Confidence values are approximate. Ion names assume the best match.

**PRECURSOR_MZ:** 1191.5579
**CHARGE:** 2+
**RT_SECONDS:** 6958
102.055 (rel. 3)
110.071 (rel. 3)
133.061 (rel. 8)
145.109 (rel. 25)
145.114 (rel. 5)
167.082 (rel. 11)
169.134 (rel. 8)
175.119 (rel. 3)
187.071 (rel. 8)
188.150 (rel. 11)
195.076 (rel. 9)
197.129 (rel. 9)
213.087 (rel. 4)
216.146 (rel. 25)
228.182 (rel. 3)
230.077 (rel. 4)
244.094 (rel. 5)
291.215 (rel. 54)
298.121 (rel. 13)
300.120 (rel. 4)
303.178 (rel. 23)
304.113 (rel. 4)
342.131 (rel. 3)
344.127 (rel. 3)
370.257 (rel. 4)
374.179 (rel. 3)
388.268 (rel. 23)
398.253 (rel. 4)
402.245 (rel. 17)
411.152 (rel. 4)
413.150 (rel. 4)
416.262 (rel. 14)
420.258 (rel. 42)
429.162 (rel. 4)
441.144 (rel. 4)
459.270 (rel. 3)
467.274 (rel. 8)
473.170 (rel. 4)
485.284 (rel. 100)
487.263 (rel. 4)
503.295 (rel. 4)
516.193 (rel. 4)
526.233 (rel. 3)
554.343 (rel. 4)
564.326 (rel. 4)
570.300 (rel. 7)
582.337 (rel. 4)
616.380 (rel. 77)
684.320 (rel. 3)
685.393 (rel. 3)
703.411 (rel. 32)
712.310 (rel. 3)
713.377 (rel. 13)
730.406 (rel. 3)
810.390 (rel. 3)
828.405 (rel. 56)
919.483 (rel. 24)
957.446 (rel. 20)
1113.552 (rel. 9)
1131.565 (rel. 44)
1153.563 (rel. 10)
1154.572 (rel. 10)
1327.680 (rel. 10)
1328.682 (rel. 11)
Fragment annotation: imm E (102.055) | tag ion (145.109) | internal PV-CO (169.134) | a1 (188.150) | internal PV (197.129) | internal PD (213.087) | b1 (216.146) | y1 (291.215) | internal PDS (300.120) | b2 (303.178) | internal SES (304.113) | internal DEP (342.131) | internal PMD (344.127) | a3 (388.268) | b3-H2O (398.253) | y2-H2O (402.245) | b3 (416.262) | y2 (420.258) | internal PDSE (429.162) | internal PMDE (473.170) | b4-H3PO4 (485.284) | internal PDSES (516.193) | b5-H3PO4 (582.337) | y4 (616.380) | y5-H2O (685.393) | y5 (703.411) | b6-H3PO4 (713.377) | b7-H3PO4 (828.405) | y7 (919.483) | b8-H3PO4 (957.446) | y9-H2O (1113.552) | y9 (1131.565) | b10-H3PO4 (1153.563) | b10-H3PO4 iso1 (1154.572) | y11 (1327.680) | y11 iso1 (1328.682)
Plausible peptides:
1) (+144.10)-ASLS(+79.97)PMDEPVPDSESPVEK(+144.10) 99%
Formula: C93[13C]6H161N22[15N]2O39PS | Mass error: +2.5 ppm | Backbone bonds with an ion: 10 of 18 | Protein: Microtubule-associated protein 1B (Map1b, P14873) | Protein positions: 1370-1388 | Species: Mus musculus | Neutral mass: 2381.101 Da | Order not fixed by the main ion series: S4-E8, P9-V10, P11-D12, S13-E14, P16-V17

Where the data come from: Taxonomy: Mus musculus. Recorded for this sample: material: primary astrocytes; extract: singly phosphorylated peptides; fraction: 2. Digested with trypsin. Data acquired on Q Exactive.